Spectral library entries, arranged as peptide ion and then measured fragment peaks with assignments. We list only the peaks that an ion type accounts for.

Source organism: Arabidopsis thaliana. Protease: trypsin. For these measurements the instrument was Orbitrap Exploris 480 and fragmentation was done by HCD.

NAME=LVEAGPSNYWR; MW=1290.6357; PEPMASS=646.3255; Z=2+
m/z	Rel. Int.	label
127.087	26	int(GP-CO)
136.076	18	imm(Y)
155.082	50	int(GP)
173.092	59	int(EA-CO)
175.119	148	y1
183.077	68	int(EA-H2O)
185.165	1000	a2
201.088	38	int(EA)
201.124	57	int(VE-CO)
211.108	16	int(VE-H2O)
213.160	532	b2
229.119	80	int(VE)
258.109	29	int(EAG)
299.136	15	int(PSN)
300.156	45	int(VEA)
342.203	142	b3
344.172	15	y2-NH3
361.199	79	y2
411.699	152	y6^2+
413.240	16	b4
431.203	24	y7-H2O^2+
431.698	27	y7-NH3^2+
440.210	73	y7^2+
524.264	82	y3
621.282	18	y4-NH3
638.307	85	y4
725.339	111	y5
805.364	22	y6-NH3
822.391	453	y6
861.404	17	y7-H2O
862.388	49	y7-NH3
879.413	784	y7
933.424	26	y8-NH3
950.450	661	y8
1061.483	115	y9-H2O
1079.493	927	y9
1178.561	55	y10
ID confidence: secure

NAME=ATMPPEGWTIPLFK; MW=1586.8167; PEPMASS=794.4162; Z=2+
m/z	Rel. Int.	label
120.081	154	imm(F)
129.103	96	y1-H2O
130.086	61	y1-NH3
145.098	23	a2
147.113	123	y1
155.082	32	b2-H2O
159.092	15	imm(W)
173.093	55	b2
195.114	29	int(PP)
199.108	21	int(PE-CO)
201.106	21	int(MP-CO)
211.145	51	int(IP)
227.104	48	int(PE)
229.101	14	int(MP)
276.172	28	y2-H2O
284.125	20	int(PEG)
286.122	90	b3-H2O
294.182	171	y2
324.156	35	int(PPE)
358.213	19	int(PLF)
401.186	16	b4
470.204	17	int(PEGW)
504.319	372	y4
567.256	30	int(PPEGW)
594.329	182	y10^2+
617.404	16	y5
642.854	1000	y11^2+
668.307	49	int(PPEGWT)
684.335	17	int(PEGWTI)
718.451	35	y6
961.549	102	y8
1090.597	40	y9
1187.648	241	y10
1284.701	221	y11
1415.749	15	y12
ID confidence: secure